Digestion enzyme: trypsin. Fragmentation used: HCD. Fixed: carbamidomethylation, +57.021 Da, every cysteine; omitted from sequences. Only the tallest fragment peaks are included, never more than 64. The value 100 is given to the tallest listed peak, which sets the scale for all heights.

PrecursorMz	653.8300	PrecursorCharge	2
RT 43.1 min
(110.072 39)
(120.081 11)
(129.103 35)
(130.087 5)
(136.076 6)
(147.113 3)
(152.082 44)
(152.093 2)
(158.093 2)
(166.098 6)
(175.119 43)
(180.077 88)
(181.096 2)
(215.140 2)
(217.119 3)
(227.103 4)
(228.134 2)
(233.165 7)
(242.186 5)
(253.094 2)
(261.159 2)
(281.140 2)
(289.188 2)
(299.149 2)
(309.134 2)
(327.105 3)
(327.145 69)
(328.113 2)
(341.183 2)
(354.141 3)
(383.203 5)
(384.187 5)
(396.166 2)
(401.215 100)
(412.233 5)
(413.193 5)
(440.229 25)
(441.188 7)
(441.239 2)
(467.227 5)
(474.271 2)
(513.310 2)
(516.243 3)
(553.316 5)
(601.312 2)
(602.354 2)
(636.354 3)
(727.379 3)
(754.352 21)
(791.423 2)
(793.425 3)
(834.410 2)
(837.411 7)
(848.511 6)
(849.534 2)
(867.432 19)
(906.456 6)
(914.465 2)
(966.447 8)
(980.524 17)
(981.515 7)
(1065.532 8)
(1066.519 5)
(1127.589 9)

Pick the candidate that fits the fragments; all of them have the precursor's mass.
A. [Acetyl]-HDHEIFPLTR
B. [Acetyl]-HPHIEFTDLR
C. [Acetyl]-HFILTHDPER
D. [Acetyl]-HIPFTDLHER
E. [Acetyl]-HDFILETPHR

C = [Acetyl]-HFILTHDPER. A count of matched b and y ions gives 4 for A, 3 for B, 13 for C, 3 for D and 3 for E.

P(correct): 99%
Ions assigned:
401.215  y3
180.077  b1
327.145  b2
152.082  a1
175.119  y1
110.072  Imm-H
440.229  b3
754.352  y6
867.432  y7
980.524  y8
120.081  Imm-F
1127.589  y9
233.165  int. FI-28
906.456  b7
467.227  int. LTHD
553.316  b4
383.203  y3-18
384.187  y3-17
412.233  a3
227.103  int. PE
516.243  y4
636.354  b5-18
354.141  int. THD
261.159  int. FI
309.134  b2-18
158.093  y1-17
253.094  int. HD
215.140  int. LT
299.149  a2
791.423  b6